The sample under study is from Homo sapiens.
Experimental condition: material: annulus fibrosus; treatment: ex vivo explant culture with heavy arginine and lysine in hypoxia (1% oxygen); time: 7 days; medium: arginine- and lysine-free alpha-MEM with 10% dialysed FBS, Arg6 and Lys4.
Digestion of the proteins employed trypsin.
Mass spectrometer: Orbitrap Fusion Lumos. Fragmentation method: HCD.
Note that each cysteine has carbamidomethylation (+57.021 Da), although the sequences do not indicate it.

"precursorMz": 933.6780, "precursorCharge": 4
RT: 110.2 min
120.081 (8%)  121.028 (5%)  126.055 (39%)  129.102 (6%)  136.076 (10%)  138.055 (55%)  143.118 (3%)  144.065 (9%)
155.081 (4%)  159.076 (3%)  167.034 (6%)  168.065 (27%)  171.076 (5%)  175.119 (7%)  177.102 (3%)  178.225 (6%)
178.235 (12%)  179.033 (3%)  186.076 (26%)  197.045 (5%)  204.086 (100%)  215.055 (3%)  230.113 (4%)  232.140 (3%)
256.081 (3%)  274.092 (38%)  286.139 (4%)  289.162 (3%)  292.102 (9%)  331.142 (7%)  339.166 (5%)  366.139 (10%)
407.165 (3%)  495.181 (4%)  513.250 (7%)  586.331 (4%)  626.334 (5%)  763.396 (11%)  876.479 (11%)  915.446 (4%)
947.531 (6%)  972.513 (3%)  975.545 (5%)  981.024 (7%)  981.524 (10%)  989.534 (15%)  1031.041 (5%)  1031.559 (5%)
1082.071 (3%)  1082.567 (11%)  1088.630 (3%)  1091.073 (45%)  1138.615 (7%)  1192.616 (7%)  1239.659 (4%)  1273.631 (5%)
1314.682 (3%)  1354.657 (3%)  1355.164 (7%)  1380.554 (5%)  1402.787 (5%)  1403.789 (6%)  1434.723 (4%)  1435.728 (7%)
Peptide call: NSFN(HexNAc4Hex4NeuAc1)ISNLLVLHLSHNR isolated at M+2
How sure: 90%
Other possibilities: none close
Formula: C154H249N33O73; Bonds covered: 9 of 16
Fragment annotation:
HexNAc oxonium 204.086
HexNAc fragment oxonium 138.055
Y1++ 1091.073
NeuAc-H2O oxonium 274.092
HexNAc-2H2O oxonium 168.065
HexNAc-H2O oxonium 186.076
Y0++ 989.534
y6 763.396
y7 876.479
HexHexNAc oxonium 366.139
HexNAc fragment oxonium 144.065
NeuAc oxonium 292.102
F immonium 120.081
y1 175.119
b3-H2O 331.142
y4 513.250
Y2++ 1192.616
Y4++ iso1 1355.164
y12 iso1 1403.789
Y3++ 1273.631
y8 975.545
y12 1402.787
y5 626.334
y2 289.162
y9 1088.630
Y4++ 1354.657